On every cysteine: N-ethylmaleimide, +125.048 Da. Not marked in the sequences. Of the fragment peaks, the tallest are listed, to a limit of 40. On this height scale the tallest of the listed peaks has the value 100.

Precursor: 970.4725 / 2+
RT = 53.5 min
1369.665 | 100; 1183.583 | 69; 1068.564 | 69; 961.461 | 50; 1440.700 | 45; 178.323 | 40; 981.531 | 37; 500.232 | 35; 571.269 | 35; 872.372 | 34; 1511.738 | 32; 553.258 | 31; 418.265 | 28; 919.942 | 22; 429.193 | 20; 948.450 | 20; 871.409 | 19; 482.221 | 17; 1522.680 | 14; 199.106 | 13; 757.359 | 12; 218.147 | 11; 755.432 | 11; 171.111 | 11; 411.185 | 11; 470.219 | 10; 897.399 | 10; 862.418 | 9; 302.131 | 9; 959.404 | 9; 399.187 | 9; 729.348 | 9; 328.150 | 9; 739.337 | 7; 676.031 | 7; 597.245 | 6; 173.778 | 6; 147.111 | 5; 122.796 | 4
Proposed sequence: TPTEAAWDSPESHISLAK, probability 99%
Modifications: none | Chemical formula: C85H130N22O30 | Precursor error: -1.0 ppm | Bonds covered: 12 of 17 | Precursor neutral mass: 1938.930 Da | Residues the ladder does not order: T3-E4, P10-E11, S12-I14, S15-L16
Annotated peaks:
1369.665 | 100 = y_12; 1183.583 | 69 = y_11; 1068.564 | 69 = y_10; 961.461 | 50 = prec-H2O(2+); 1440.700 | 45 = y_13; 178.323 | 40 = ?; 981.531 | 37 = y_9; 500.232 | 35 = b_5; 571.269 | 35 = b_6; 872.372 | 34 = b_8; 1511.738 | 32 = y_14; 553.258 | 31 = b_6-H2O; 418.265 | 28 = y_4; 919.942 | 22 = y_17(2+); 429.193 | 20 = b_4; 948.450 | 20 = ?; 871.409 | 19 = y_16(2+); 482.221 | 17 = b_5-H2O; 1522.680 | 14 = b_14; 199.106 | 13 = b_2; 757.359 | 12 = ?; 218.147 | 11 = y_2; 755.432 | 11 = y_7; 171.111 | 11 = a_2; 411.185 | 11 = b_4-H2O; 470.219 | 10 = internal-PTEAA; 897.399 | 10 = ?; 862.418 | 9 = y_16-H2O(2+); 302.131 | 9 = internal-TEA; 959.404 | 9 = b_9; 399.187 | 9 = internal-PTEA; 729.348 | 9 = ?; 328.150 | 9 = internal-PTE; 739.337 | 7 = b_7-H2O; 676.031 | 7 = ?; 597.245 | 6 = ?; 173.778 | 6 = ?; 147.111 | 5 = y_1; 122.796 | 4 = ?

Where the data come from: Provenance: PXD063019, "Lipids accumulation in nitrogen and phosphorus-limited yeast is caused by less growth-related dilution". Species in the dataset: Yarrowia lipolytica and Rhodotorula toruloides. Sample conditions: strain: IFO0880; material: cells; method: label-free data-dependent acquisition, Orbitrap Fusion Lumos. Protein digestion was performed with trypsin. Fragmentation | HCD.